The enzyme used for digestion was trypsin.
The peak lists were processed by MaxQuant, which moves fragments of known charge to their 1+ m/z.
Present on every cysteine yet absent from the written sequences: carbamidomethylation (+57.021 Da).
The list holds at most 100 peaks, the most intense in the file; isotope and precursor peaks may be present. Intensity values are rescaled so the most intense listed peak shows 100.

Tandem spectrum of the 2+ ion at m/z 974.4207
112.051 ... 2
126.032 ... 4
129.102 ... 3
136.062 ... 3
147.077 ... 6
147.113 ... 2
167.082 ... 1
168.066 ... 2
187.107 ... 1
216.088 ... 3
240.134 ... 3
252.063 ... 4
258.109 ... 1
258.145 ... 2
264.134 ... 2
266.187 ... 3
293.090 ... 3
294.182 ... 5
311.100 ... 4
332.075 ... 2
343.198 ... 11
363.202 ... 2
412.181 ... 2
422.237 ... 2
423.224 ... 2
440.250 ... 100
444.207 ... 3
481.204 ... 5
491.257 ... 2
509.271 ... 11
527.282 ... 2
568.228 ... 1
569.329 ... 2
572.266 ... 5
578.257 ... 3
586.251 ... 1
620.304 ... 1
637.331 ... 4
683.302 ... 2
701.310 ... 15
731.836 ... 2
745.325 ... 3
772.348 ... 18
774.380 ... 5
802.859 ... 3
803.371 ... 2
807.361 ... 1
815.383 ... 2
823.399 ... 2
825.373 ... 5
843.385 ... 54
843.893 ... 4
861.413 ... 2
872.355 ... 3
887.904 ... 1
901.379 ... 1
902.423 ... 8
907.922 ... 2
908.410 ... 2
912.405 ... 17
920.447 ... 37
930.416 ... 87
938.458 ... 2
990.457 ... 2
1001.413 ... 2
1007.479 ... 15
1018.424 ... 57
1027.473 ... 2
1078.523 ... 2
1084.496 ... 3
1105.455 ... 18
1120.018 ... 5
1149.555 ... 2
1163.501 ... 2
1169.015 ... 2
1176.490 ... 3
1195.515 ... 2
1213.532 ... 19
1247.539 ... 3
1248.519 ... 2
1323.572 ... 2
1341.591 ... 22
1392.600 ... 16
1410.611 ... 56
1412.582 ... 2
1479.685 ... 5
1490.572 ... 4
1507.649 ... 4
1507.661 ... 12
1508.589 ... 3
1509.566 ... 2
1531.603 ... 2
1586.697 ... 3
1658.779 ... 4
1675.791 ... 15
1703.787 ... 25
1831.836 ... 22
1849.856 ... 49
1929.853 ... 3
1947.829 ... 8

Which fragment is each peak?
147.077 (y_1), 240.134 (b_2-H2O), 258.109 (internal EQ), 258.145 (b_2), 294.182 (internal PPV), 343.198 (y_3), 412.181 (internal PGEQ), 422.237 (y_4-H2O), 423.224 (y_4-NH3), 440.250 (y_4), 444.207 (b_4), 509.271 (y_5-H3PO4), 572.266 (b_6), 637.331 (y_6-H3PO4), 683.302 (b_7-H2O), 701.310 (b_7), 772.348 (b_8), 802.859 (b_17-H3PO4^2+), 803.371 (b_17-H3PO4^2+ isotope), 815.383 (a_9), 823.399 (y_8-H3PO4), 825.373 (b_9-H2O), 843.385 (b_9), 901.379 (b_18^2+), 902.423 (a_10), 912.405 (b_10-H2O), 920.447 (y_9-H3PO4), 930.416 (b_10), 1007.479 (y_10-H3PO4), 1018.424 (y_9), 1027.473 (b_11), 1078.523 (y_11-H3PO4), 1084.496 (b_12), 1105.455 (y_10), 1149.555 (y_12-H3PO4), 1176.490 (y_11), 1195.515 (b_13-H2O), 1213.532 (b_13), 1247.539 (y_12), 1323.572 (b_14-H2O), 1341.591 (b_14), 1410.611 (b_15-H3PO4), 1490.572 (b_15-H2O), 1507.661 (b_16-H3PO4), 1508.589 (b_15), 1703.787 (b_18-H3PO4), 1947.829 (precursor)

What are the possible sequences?
1. KEGEGAEAASPGEQS(ph)PPVQ - secure, 99%

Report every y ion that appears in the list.
y1, y3, y4, y9, y10, y11 and y12.

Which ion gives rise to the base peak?
m/z 440.250 is assigned as y_4, that is, the last 4 residues (PPVQ), charge 1+.

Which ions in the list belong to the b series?
b2, b4, b6, b7, b8, b9, b10, b11, b12, b13, b14, b15 and b18.

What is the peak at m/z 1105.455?
m/z 1105.455: y_10, the last 10 residues (SPGEQSPPVQ), charge 1+.